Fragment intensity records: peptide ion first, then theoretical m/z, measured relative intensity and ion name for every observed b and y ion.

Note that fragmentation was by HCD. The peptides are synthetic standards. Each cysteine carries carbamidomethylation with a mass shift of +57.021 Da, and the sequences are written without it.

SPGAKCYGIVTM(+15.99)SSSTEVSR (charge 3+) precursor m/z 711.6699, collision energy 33
175.119 : 11% y1
185.092 : 9% b2
242.114 : 6% b3
262.151 : 9% y2
313.151 : 8% b4
361.219 : 12% y3
411.184 : 7% b8^2+
441.246 : 5% b5
467.726 : 10% b9^2+
490.262 : 11% y4
500.224 : 3% y9^2+
517.260 : 6% b10^2+
550.748 : 7% y10^2+
567.784 : 7% b11^2+
591.310 : 20% y5
601.276 : 3% b6
678.342 : 51% y6
764.340 : 7% b7
765.374 : 46% y7
821.361 : 43% b8
822.374 : 19% b16^2+
852.406 : 100% y8
934.445 : 67% b9
999.441 : 25% y9
1033.514 : 25% b10
1100.489 : 29% y10
1134.561 : 3% b11
1199.557 : 5% y11

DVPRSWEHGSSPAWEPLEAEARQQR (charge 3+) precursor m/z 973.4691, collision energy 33
175.119 : 36% y1
329.691 : 36% y5^2+
429.731 : 29% y7^2+
431.236 : 7% y3
599.320 : 100% y10^2+
619.781 : 14% b11^2+
658.374 : 14% y5
663.842 : 7% y11^2+
703.826 : 21% b13^2+
796.866 : 7% b14^2+
840.926 : 14% y14^2+
861.387 : 29% b15^2+
870.410 : 14% b7
956.469 : 29% y17^2+
1024.999 : 29% y18^2+
1197.633 : 14% y10
1226.075 : 7% y21^2+

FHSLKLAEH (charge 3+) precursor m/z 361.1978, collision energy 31
156.077 : 100% y1
235.124 : 6% y4^2+
285.135 : 52% b2
299.171 : 7% y5^2+
355.713 : 2% y6^2+
356.156 : 46% y3
363.719 : 2% b6^2+
372.167 : 32% b3
399.237 : 13% b7^2+
467.759 : 15% y8^2+
469.241 : 33% y4
485.251 : 5% b4
597.336 : 12% y5
613.346 : 2% b5
710.420 : 3% y6
797.452 : 5% y7

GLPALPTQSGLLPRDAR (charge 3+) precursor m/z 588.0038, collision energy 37
171.113 : 6% b2
175.119 : 7% y1
181.095 : 1% y3^2+
246.156 : 68% y2
268.166 : 5% b3
339.203 : 8% b4
361.183 : 2% y3
449.267 : 1% y8^2+
452.287 : 2% b5
492.783 : 3% y9^2+
556.812 : 7% y10^2+
607.336 : 14% y11^2+
614.337 : 3% y5
655.862 : 100% y12^2+
712.404 : 19% y13^2+
727.421 : 1% y6
747.923 : 16% y14^2+
796.449 : 12% y15^2+
897.526 : 2% y8
984.559 : 2% y9

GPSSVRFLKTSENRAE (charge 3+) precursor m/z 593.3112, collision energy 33
148.060 : 26% y1
155.081 : 24% b2
242.114 : 7% b3
353.162 : 5% y6^2+
366.195 : 5% b7^2+
375.199 : 2% y3
403.686 : 5% y7^2+
428.214 : 2% b5
467.733 : 12% y8^2+
486.785 : 7% b9^2+
489.242 : 21% y4
537.309 : 29% b10^2+
584.315 : 12% b6
618.284 : 26% y5
675.860 : 12% y11^2+
702.367 : 5% b13^2+
705.316 : 62% y6
725.394 : 17% y12^2+
768.910 : 36% y13^2+
806.364 : 86% y7
812.426 : 100% y14^2+
844.468 : 36% b8
860.952 : 2% y15^2+
934.459 : 14% y8
972.562 : 24% b9

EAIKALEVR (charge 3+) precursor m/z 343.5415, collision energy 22
175.119 : 9% y1
257.155 : 1% b5^2+
258.661 : 3% y4^2+
274.187 : 47% y2
294.179 : 1% y5^2+
358.227 : 47% y6^2+
403.230 : 100% y3
414.769 : 22% y7^2+
442.266 : 3% b4
450.287 : 7% y8^2+
516.314 : 13% y4
587.351 : 19% y5
715.446 : 2% y6

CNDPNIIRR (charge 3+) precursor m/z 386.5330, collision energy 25
175.119 : 6% y1
222.656 : 2% y3^2+
275.081 : 3% b2
279.198 : 2% y4^2+
336.219 : 7% y5^2+
384.746 : 100% y6^2+
390.108 : 5% b3
442.259 : 19% y7^2+
499.281 : 23% y8^2+

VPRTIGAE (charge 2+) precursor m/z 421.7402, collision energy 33
148.060 : 88% y1
197.128 : 2% b2
219.098 : 17% y2
227.642 : 1% b4^2+
276.119 : 4% y3
312.695 : 1% b6^2+
353.230 : 5% b3
372.206 : 8% y7^2+
454.277 : 9% b4
567.361 : 11% b5
624.383 : 55% b6
646.352 : 17% y6
695.420 : 40% b7
743.405 : 100% y7

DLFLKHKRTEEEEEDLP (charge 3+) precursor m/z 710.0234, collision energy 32
116.071 : 100% y1
229.118 : 13% b2
229.155 : 6% y2
376.187 : 19% b3
489.271 : 2% b4
634.859 : 2% b10^2+
699.380 : 3% b11^2+
763.902 : 8% b12^2+
828.423 : 10% b13^2+
892.944 : 20% b14^2+
950.458 : 79% b15^2+
1007.018 : 28% y16^2+